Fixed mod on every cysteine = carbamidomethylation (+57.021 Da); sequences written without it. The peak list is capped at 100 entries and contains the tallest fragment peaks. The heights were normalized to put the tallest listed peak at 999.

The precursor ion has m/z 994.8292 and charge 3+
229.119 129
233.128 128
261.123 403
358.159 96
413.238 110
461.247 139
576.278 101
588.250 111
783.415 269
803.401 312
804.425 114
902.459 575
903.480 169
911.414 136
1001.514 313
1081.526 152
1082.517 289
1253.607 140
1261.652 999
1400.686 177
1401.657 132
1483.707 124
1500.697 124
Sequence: DLETEISKLQQESGYPYVVNIDTANR
ID confidence: 90%
PTMs: none
Calculated monoisotopic mass: 2981.4618 Da
Precursor error: +1.3 ppm
Explained intensity: 62%
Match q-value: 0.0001
Species: Streptococcus mutans
Precursor neutral mass: 2981.466 Da
Residues whose order the peaks leave open: D1-L2, T4-E5, I6-Y15, P16-V18, N20-I21, T23-R26
Matched peaks:
y11: 1261.652
y8: 902.459
internal YP: 261.123
y7: 803.401
b19-18^2: 1081.526
y4: 461.247
b2: 229.119
internal YP-28: 233.128
b13-18: 1483.707
b5: 588.250
y5: 576.278
b3: 358.159

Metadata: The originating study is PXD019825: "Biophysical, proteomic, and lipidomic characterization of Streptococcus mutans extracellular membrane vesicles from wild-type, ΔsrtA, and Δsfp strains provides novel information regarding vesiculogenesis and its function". The sample originates from Streptococcus mutans serotype C. Sample details: material: cytoplasmic membrane; medium: Terleckyj defined medium; genotype: sfp deletion. The proteins were cleaved with trypsin. These spectra were measured on Q Exactive HF.